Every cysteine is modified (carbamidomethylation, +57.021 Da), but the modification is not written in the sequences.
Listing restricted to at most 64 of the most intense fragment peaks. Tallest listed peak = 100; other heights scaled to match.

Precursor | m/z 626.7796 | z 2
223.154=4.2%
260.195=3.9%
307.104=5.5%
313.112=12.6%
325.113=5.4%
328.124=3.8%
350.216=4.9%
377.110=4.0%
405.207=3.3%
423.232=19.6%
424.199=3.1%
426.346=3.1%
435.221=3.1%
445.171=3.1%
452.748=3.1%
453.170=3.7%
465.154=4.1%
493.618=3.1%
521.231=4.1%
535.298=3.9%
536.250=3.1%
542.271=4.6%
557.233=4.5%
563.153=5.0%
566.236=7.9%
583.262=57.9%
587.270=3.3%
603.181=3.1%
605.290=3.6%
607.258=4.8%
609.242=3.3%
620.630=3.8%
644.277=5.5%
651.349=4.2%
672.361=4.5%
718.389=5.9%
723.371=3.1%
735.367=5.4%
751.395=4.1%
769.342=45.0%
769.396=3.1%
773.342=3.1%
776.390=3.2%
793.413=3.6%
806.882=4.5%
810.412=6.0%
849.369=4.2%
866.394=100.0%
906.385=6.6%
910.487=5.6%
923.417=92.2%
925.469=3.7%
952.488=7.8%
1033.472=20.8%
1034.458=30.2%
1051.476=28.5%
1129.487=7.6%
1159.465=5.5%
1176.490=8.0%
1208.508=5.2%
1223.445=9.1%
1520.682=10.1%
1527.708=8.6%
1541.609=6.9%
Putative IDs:
#1 SNQGPWCFTR, probability 0.99
Formula: C54H77N17O16S; Theoretical neutral mass: 1251.5455 Da; Precursor mass error: -0.7 ppm; Share of listed intensity explained: 59%; Bonds covered: 6 of 9; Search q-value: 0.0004; Precursor neutral mass: 1251.545 Da
Assignments: 423.232 -> y3 +FTR, 583.262 -> y4 +C, 769.342 -> y5 +W, 866.394 -> y6 +P, 923.417 -> y7 +G, 1051.476 -> y8 +Q, 566.236 -> y4-NH3, 849.369 -> y6-NH3, 906.385 -> y7-NH3, 1033.472 -> y8-H2O, 313.112 -> b3-NH3

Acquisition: The enzyme used for digestion was trypsin. Data acquired on timsTOF Pro.